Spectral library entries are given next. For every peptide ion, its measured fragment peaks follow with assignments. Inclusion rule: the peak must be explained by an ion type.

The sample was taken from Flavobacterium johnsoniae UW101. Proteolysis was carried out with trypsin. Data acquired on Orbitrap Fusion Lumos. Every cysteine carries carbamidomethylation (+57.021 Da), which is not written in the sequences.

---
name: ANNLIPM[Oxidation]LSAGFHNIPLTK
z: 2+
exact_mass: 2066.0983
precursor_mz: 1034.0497
ms2:
  - mz: 169.060
    intensity: 4
    label: "b2-NH3"
  - mz: 186.086
    intensity: 42
    label: "b2"
  - mz: 200.138
    intensity: 11
    label: "int(NL-CO)"
  - mz: 228.133
    intensity: 9
    label: "int(NL)"
  - mz: 229.092
    intensity: 7
    label: "int(NN)"
  - mz: 245.094
    intensity: 13
    label: "int(PM[Oxidation])"
  - mz: 248.159
    intensity: 14
    label: "y2"
  - mz: 272.134
    intensity: 12
    label: "a3"
  - mz: 283.102
    intensity: 11
    label: "b3-NH3"
  - mz: 300.129
    intensity: 100
    label: "b3"
  - mz: 312.191
    intensity: 6
    label: "int(PLT)"
  - mz: 341.217
    intensity: 5
    label: "int(NLI)"
  - mz: 342.176
    intensity: 12
    label: "int(NNL)"
  - mz: 358.178
    intensity: 7
    label: "int(IPM[Oxidation])"
  - mz: 365.191
    intensity: 6
    label: "int(HNI)"
  - mz: 385.218
    intensity: 44
    label: "a4"
  - mz: 395.202
    intensity: 4
    label: "b4-H2O"
  - mz: 396.186
    intensity: 10
    label: "b4-NH3"
  - mz: 413.213
    intensity: 56
    label: "b4"
  - mz: 456.197
    intensity: 6
    label: "int(GFHN)"
  - mz: 458.296
    intensity: 43
    label: "y4"
  - mz: 498.301
    intensity: 5
    label: "a5"
  - mz: 509.270
    intensity: 6
    label: "b5-NH3"
  - mz: 526.296
    intensity: 7
    label: "b5"
  - mz: 685.421
    intensity: 8
    label: "y6"
  - mz: 739.407
    intensity: 5
    label: "y14-CH4SO++"
  - mz: 771.407
    intensity: 5
    label: "y14++"
  - mz: 822.479
    intensity: 12
    label: "y7"
  - mz: 1026.566
    intensity: 9
    label: "y9"
  - mz: 1097.604
    intensity: 8
    label: "y10"
  - mz: 1184.636
    intensity: 10
    label: "y11"
  - mz: 1297.715
    intensity: 7
    label: "y12"
  - mz: 1477.805
    intensity: 55
    label: "y14-CH4SO"
  - mz: 1541.804
    intensity: 25
    label: "y14"
Assignment confidence: 0.99

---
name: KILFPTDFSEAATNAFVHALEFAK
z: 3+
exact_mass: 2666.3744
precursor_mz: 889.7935
ms2:
  - mz: 171.112
    intensity: 12
    label: "int(PT-CO)"
  - mz: 199.107
    intensity: 14
    label: "int(PT)"
  - mz: 209.102
    intensity: 24
    label: "int(HA)"
  - mz: 214.190
    intensity: 22
    label: "a2"
  - mz: 216.097
    intensity: 15
    label: "int(TN)"
  - mz: 217.081
    intensity: 15
    label: "int(TD)"
  - mz: 218.149
    intensity: 28
    label: "y2"
  - mz: 224.175
    intensity: 13
    label: "b2-H2O"
  - mz: 227.174
    intensity: 14
    label: "int(IL)"
  - mz: 235.107
    intensity: 13
    label: "int(FS)"
  - mz: 242.185
    intensity: 12
    label: "b2"
  - mz: 296.123
    intensity: 31
    label: "int(PTD-H2O)"
  - mz: 314.134
    intensity: 73
    label: "int(PTD)"
  - mz: 327.275
    intensity: 14
    label: "a3"
  - mz: 337.259
    intensity: 25
    label: "b3-H2O"
  - mz: 355.269
    intensity: 25
    label: "b3"
  - mz: 365.217
    intensity: 42
    label: "y3"
  - mz: 408.223
    intensity: 19
    label: "y7++"
  - mz: 451.228
    intensity: 32
    label: "int(HALE)"
  - mz: 455.238
    intensity: 18
    label: "int(AFVH)"
  - mz: 461.201
    intensity: 47
    label: "int(FPTD)"
  - mz: 474.342
    intensity: 39
    label: "a4"
  - mz: 494.259
    intensity: 22
    label: "y4"
  - mz: 502.337
    intensity: 52
    label: "b4"
  - mz: 548.234
    intensity: 13
    label: "int(PTDFS)"
  - mz: 607.343
    intensity: 35
    label: "y5"
  - mz: 677.276
    intensity: 29
    label: "int(PTDFSE)"
  - mz: 678.379
    intensity: 52
    label: "y6"
  - mz: 797.429
    intensity: 12
    label: "y7-H2O"
  - mz: 815.441
    intensity: 100
    label: "y7"
  - mz: 914.505
    intensity: 51
    label: "y8"
  - mz: 962.529
    intensity: 14
    label: "b8"
  - mz: 1031.547
    intensity: 14
    label: "b9-H2O"
  - mz: 1049.561
    intensity: 15
    label: "b9"
  - mz: 1061.572
    intensity: 33
    label: "y9"
  - mz: 1132.606
    intensity: 26
    label: "y10"
  - mz: 1178.601
    intensity: 22
    label: "b10"
  - mz: 1246.650
    intensity: 28
    label: "y11"
  - mz: 1249.643
    intensity: 14
    label: "b11"
  - mz: 1320.677
    intensity: 13
    label: "b12"
  - mz: 1347.699
    intensity: 33
    label: "y12"
  - mz: 1418.734
    intensity: 25
    label: "y13"
  - mz: 1489.760
    intensity: 17
    label: "y14"
Assignment confidence: 0.99